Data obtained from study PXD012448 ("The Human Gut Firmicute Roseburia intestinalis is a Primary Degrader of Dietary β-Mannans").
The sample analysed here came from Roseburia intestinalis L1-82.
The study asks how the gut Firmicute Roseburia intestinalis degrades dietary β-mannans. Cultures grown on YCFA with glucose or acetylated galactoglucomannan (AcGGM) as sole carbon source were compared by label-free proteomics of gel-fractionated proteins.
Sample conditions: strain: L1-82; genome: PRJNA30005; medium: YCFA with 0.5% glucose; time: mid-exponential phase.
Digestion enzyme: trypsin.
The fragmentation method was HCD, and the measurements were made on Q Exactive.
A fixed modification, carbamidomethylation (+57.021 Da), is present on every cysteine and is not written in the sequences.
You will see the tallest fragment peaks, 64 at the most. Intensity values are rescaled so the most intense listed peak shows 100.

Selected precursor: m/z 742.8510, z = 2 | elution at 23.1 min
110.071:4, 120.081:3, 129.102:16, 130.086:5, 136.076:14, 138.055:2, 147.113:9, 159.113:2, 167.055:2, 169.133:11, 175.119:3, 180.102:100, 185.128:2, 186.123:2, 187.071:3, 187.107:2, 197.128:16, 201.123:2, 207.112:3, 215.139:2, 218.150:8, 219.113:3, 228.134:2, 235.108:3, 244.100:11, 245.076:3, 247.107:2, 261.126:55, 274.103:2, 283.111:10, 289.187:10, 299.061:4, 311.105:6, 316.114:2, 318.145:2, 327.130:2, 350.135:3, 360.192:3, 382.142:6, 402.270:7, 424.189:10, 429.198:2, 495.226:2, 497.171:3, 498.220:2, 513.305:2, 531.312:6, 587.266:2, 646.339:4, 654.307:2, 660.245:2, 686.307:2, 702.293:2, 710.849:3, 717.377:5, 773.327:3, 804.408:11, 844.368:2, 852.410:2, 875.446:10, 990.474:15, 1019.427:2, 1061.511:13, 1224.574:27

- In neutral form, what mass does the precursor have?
  In daltons, 1483.687, from (m/z − 1.00728) × 2.

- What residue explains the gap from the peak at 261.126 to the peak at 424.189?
  It works out to 163.063, which fits tyrosine (Y) (residue mass 163.063).

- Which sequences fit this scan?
  IM[Oxidation]YADASADELAAK (near certain, 99%)

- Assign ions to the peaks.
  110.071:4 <?>, 120.081:3 <?>, 129.102:16 <y1-H2O+>, 130.086:5 <y1-NH3+>, 136.076:14 <immonium Y>, 138.055:2 <?>, 147.113:9 <y1+>, 159.113:2 <?>, 167.055:2 <?>, 169.133:11 <?>, 175.119:3 <?>, 180.102:100 <?>, 185.128:2 <int. LA>, 186.123:2 <?>, 187.071:3 <int. AD>, 187.107:2 <?>, 197.128:16 <b2-CH4SO+>, 201.123:2 <y2-NH3+>, 207.112:3 <int. YA-CO>, 215.139:2 <?>, 218.150:8 <y2+>, 219.113:3 <?>, 228.134:2 <?>, 235.108:3 <int. YA>, 244.100:11 <?>, 245.076:3 <int. DE>, 247.107:2 <?>, 261.126:55 <b2+>, 274.103:2 <int. DAS>, 283.111:10 <int. M[Oxidation]Y-CO>, 289.187:10 <y3+>, 299.061:4 <?>, 311.105:6 <int. M[Oxidation]Y>, 316.114:2 <int. ADE>, 318.145:2 <?>, 327.130:2 <?>, 350.135:3 <int. YAD>, 360.192:3 <b3-CH4SO+>, 382.142:6 <int. M[Oxidation]YA>, 402.270:7 <y4+>, 424.189:10 <b3+>, 429.198:2 <int. ADEL>, 495.226:2 <b4+>, 497.171:3 <int. M[Oxidation]YAD>, 498.220:2 <?>, 513.305:2 <y5-H2O+>, 531.312:6 <y5+>, 587.266:2 <?>, 646.339:4 <y6+>, 654.307:2 <y13-CH4SO++>, 660.245:2 <?>, 686.307:2 <y13++>, 702.293:2 <?>, 710.849:3 <p-CH4SO++>, 717.377:5 <y7+>, 773.327:3 <?>, 804.408:11 <y8+>, 844.368:2 <?>, 852.410:2 <?>, 875.446:10 <y9+>, 990.474:15 <y10+>, 1019.427:2 <b10-CH4SO+>, 1061.511:13 <y11+>, 1224.574:27 <y12+>